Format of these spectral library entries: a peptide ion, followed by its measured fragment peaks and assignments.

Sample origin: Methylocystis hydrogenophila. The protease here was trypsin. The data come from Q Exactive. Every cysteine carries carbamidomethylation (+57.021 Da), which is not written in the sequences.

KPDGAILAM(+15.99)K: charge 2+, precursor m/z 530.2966
84.045	5	?
84.081	100	K-NH3 immonium
86.097	21	L/I immonium
87.056	6	?
88.040	15	D immonium
101.071	4	?
101.108	12	a(1)+
102.055	10	?
110.072	10	?
113.071	4	?
129.102	63	y(1)-H2O+
130.086	14	y(1)-NH3+
136.076	12	?
141.066	11	?
147.113	23	y(1)+
158.093	34	?
159.077	7	?
169.061	4	?
175.119	16	?
186.088	25	?
187.071	8	?
201.087	5	?
209.129	4	b(2)-NH3+
213.087	5	?
226.155	16	b(2)+
230.149	6	y(2)-CH4SO+
246.157	5	?
256.092	4	?
294.148	11	y(2)+
298.104	6	?
315.129	8	?
341.146	5	int(PDGA)
359.240	5	?
365.185	8	y(3)+
434.253	6	y(9)-CH4SO++
466.252	10	y(9)++
478.268	4	y(4)+
488.280	6	?
489.295	9	?
489.787	18	?
498.299	64	p-CH4SO++
499.203	4	?
500.283	5	?
507.714	7	?
521.294	13	p-H2O++
521.790	14	?
559.321	15	?
582.325	5	b(6)+
630.357	12	?
655.412	4	y(7)-CH4SO+
695.406	8	b(7)+
719.406	4	y(7)+
745.384	31	?
766.448	15	b(8)+
770.438	9	y(8)-CH4SO+
801.447	4	?
834.438	9	y(8)+
849.483	6	b(9)-CH4SO+
856.411	5	?
867.495	23	y(9)-CH4SO+
874.426	22	?
913.474	5	b(9)+
931.493	20	y(9)+
955.448	10	?
Confidence in the match: almost certain

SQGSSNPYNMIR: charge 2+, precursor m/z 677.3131
105.066	42	?
110.072	33	?
129.102	11	?
130.087	8	?
136.076	14	Y immonium
147.113	11	?
159.092	6	?
169.133	74	?
175.087	5	?
175.119	57	y(1)+
181.061	20	?
197.128	31	?
199.071	8	b(2)-NH3+
216.098	48	b(2)+
227.103	9	?
239.113	8	?
249.098	6	?
256.092	4	b(3)-NH3+
267.108	21	?
273.119	14	b(3)+
288.202	11	y(2)+
325.114	5	?
333.192	12	?
342.141	5	b(4)-H2O+
349.187	4	?
360.192	4	?
390.166	26	?
394.137	5	?
397.206	10	y(6)++
419.243	9	y(3)+
434.241	14	?
451.266	41	?
453.174	5	?
475.255	6	?
503.249	10	?
517.716	4	?
526.191	5	?
533.290	14	y(4)+
617.329	4	?
620.306	4	?
641.345	4	?
659.353	12	?
659.843	8	?
660.336	45	?
668.850	8	?
691.833	8	?
696.354	8	y(5)+
749.348	5	?
776.375	5	y(6)-NH3+
789.446	9	?
793.402	100	y(6)+
798.423	6	?
835.365	9	?
884.904	9	?
902.524	6	?
907.445	23	y(7)+
916.907	15	?
994.477	20	y(8)+
1081.505	18	y(9)+
1082.528	8	?
1088.595	33	?
1121.510	4	y(10)-NH3+
1138.532	82	y(10)+
1217.639	19	?
Confidence in the match: almost certain

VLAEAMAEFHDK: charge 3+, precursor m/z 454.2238
102.056	25	E immonium
104.053	18	M immonium
110.072	28	H immonium
120.081	50	F immonium
127.087	11	?
129.103	26	y(1)-H2O+
130.087	11	y(1)-NH3+
136.076	7	?
143.118	5	?
147.113	15	y(1)+
155.082	16	?
157.134	20	int(LA-CO)
159.092	5	?
166.062	5	?
173.092	69	int(AE-CO)
175.090	17	int(AM-CO)
175.120	13	?
183.077	5	int(AE-H2O)
185.129	21	int(LA)
185.165	100	a(2)+
187.144	9	?
199.181	4	?
201.087	83	int(AE)
203.085	9	int(AM)
207.113	4	?
213.160	34	b(2)+
233.165	16	?
235.119	4	?
251.152	7	?
253.094	8	int(HD)
262.140	13	y(2)+
272.124	40	int(AEA)
285.135	8	int(FH)
314.116	6	int(EAM-H2O)
314.172	8	int(LAE)
332.127	5	int(EAM)
338.699	5	?
373.678	5	y(6)++
385.209	5	int(LAEA)
399.199	29	y(3)+
403.165	6	int(AEAM)
439.199	13	y(7)++
459.293	4	?
467.201	5	?
474.717	10	y(8)++
477.248	5	?
489.239	12	?
523.336	10	?
530.234	14	y(9)-H2O++
546.267	25	y(4)+
574.274	4	?
574.760	8	y(10)++
600.243	6	?
646.340	15	?
657.299	6	y(5)-H2O+
662.331	5	?
675.308	24	y(5)+
723.342	9	?
746.346	60	y(6)+
877.389	36	y(7)+
948.425	47	y(8)+
1059.456	4	y(9)-H2O+
1077.469	10	y(9)+
1148.505	5	y(10)+
Confidence in the match: almost certain

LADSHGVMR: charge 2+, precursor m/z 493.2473
70.066	13	?
72.081	8	V immonium
74.061	3	?
84.081	11	?
86.097	100	L/I immonium
87.056	3	?
110.072	16	H immonium
112.087	3	R-NH3 immonium
120.081	4	?
129.102	12	?
130.086	3	?
136.076	3	?
147.112	6	?
157.134	47	a(2)+
158.092	3	y(1)-NH3+
159.077	3	int(AD-CO)
173.128	4	?
175.119	21	y(1)+
178.134	3	?
183.078	6	?
185.128	30	b(2)+
187.072	3	int(AD)
201.123	4	?
203.066	3	int(DS)
225.098	8	int(SH)
229.118	2	?
237.123	4	?
289.131	3	y(2)-NH3+
300.157	50	b(3)+
306.158	7	y(2)+
326.155	5	?
334.668	4	y(6)-H2O++
340.124	3	int(DSH)
343.674	42	y(6)++
378.680	9	?
383.168	3	?
392.181	9	y(7)-H2O++
392.677	3	y(7)-NH3++
393.151	2	?
401.187	49	y(7)++
405.228	6	y(3)+
411.160	2	int(ADSH)
427.701	12	y(8)-H2O++
428.671	6	?
436.706	70	y(8)++
441.696	3	?
462.249	58	y(4)+
475.242	5	?
475.730	4	?
483.717	4	?
484.238	5	p-H2O++
496.257	9	?
506.236	3	b(5)-H2O+
524.247	4	b(5)+
581.264	2	b(6)+
599.309	28	y(5)+
642.360	4	?
686.339	31	y(6)+
756.350	3	?
783.356	3	y(7)-H2O+
784.341	4	y(7)-NH3+
801.367	52	y(7)+
803.390	3	?
872.403	22	y(8)+
Confidence in the match: almost certain

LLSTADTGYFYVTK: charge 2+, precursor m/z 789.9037
110.072	5	?
116.071	5	?
120.081	10	F immonium
129.102	8	y(1)-H2O+
130.086	4	y(1)-NH3+
136.076	15	Y immonium
143.082	5	?
147.076	4	?
147.113	10	y(1)+
161.092	7	int(ST-CO)
169.098	5	?
171.077	10	int(ST-H2O)
173.093	3	int(TA)
173.128	9	int(LS-CO)
175.119	6	?
185.129	4	?
187.144	7	?
189.087	10	int(ST)
199.181	100	a(2)+
201.124	15	int(LS)
215.139	7	?
227.175	52	b(2)+
229.118	6	?
242.115	11	int(STA-H2O)
248.161	20	y(2)+
260.125	4	int(STA)
263.140	4	int(YV)
284.161	5	?
288.119	4	int(TAD)
296.197	7	b(3)-H2O+
314.208	10	b(3)+
330.130	5	?
347.229	12	y(3)+
355.199	6	?
373.210	6	int(LSTA)
375.152	5	int(STAD)
397.246	6	b(4)-H2O+
509.272	4	?
510.293	19	y(4)+
527.282	4	?
534.268	4	?
558.286	5	?
594.309	6	?
616.810	4	?
657.363	16	y(5)+
667.814	3	y(12)-H2O++
690.346	4	?
731.340	4	?
747.299	4	?
763.373	6	?
780.897	4	p-H2O++
820.424	6	y(6)+
857.521	4	?
877.445	25	y(7)+
891.419	7	?
978.492	29	y(8)+
1022.461	4	?
1093.521	42	y(9)+
1164.557	32	y(10)+
1265.608	18	y(11)+
1316.605	6	?
1317.666	4	?
1334.626	6	y(12)-H2O+
1352.637	60	y(12)+
Confidence in the match: almost certain

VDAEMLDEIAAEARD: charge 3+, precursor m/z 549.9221
115.087	6	int(AA-CO)
120.081	9	?
129.102	3	?
136.076	4	?
143.082	6	int(AA)
157.134	4	int(IA-CO)
159.076	2	int(DA-CO)
169.097	6	?
173.092	4	int(AE-CO)
175.119	4	?
185.129	3	int(IA)
187.071	4	int(DA)
187.108	6	a(2)+
197.129	2	?
201.087	11	int(AE)
211.120	4	?
215.103	12	b(2)+
217.137	3	int(ML-CO)
229.118	5	int(LD)
245.077	12	int(DE)
245.132	3	int(ML)
246.156	3	?
261.156	3	?
272.125	4	int(AAE)
273.119	5	y(2)-NH3+
286.139	6	b(3)+
290.145	3	y(2)+
316.114	12	int(DAE)
332.128	6	int(AEM)
344.154	4	y(3)-NH3+
358.160	6	int(LDE)
360.158	5	int(MLD)
361.183	35	y(3)+
376.184	2	?
415.182	9	b(4)+
428.224	3	int(AEAR)
446.234	3	?
447.154	10	int(DAEM)
470.228	3	?
472.213	3	y(4)-H2O+
475.251	3	?
489.201	4	int(EMLD)
490.225	33	y(4)+
499.262	4	?
517.274	4	?
546.223	9	b(5)+
560.238	9	?
561.263	62	y(5)+
614.287	3	y(6)-H2O+
615.277	2	y(6)-NH3+
632.300	100	y(6)+
659.312	4	b(6)+
675.269	3	?
745.383	14	y(7)+
773.408	2	?
774.329	9	b(7)+
775.318	3	?
790.286	3	?
804.306	5	?
874.430	4	y(8)+
885.365	2	b(8)-H2O+
903.375	11	b(8)+
989.457	8	y(9)+
1102.529	2	y(10)+
Confidence in the match: almost certain